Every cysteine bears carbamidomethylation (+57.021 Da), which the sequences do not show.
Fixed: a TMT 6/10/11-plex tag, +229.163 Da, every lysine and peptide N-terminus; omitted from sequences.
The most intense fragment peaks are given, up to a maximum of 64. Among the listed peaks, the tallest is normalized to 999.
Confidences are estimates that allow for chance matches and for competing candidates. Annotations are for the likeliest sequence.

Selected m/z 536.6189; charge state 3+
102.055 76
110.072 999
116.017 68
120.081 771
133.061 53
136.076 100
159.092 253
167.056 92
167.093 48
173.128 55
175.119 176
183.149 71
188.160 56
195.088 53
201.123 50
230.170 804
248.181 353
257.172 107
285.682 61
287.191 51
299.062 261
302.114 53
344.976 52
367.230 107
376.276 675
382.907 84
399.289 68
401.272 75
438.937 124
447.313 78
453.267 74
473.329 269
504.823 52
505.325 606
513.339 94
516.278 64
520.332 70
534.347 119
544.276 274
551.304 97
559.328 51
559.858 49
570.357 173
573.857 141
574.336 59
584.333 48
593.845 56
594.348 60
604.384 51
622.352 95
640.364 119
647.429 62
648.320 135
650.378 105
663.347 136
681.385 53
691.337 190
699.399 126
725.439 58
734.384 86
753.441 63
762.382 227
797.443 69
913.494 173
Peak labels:
ion	m/z
y1	376.276
y2	513.339
y2^2	257.172
y3	570.357
y3^2	285.682
y4	699.399
b1	287.191
b3	544.276
b4	691.337
b5	762.382
y4-H2O	681.385
a3	516.278
a4	663.347
a5	734.384
immonium E	102.055
immonium H	110.072
immonium F	120.081
cleaved tag	230.170
Suggested sequence: GPCFAFEGHK
Reliability: 0.99
PTMs: only the fixed ones; Mass error: +1.1 ppm; Backbone bonds with an ion: 8 of 9; From protein: Vacuolar protein sorting-associated protein 11 homolog (VPS11, Q9H270); Position in protein: 264-273; Neutral mass: 1606.835 Da; Residues whose order the peaks leave open: P2-C3

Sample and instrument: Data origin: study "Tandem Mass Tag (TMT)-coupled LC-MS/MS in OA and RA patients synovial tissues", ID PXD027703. Species: Homo sapiens. The sample: run type: fraction series; material: synovial tissue; mixed groups: rheumatoid arthritis pools and osteoarthritis pools; extract: high pH reversed-phase peptide fraction. enzyme=trypsin. Instrument: Q Exactive (fragmentation by HCD).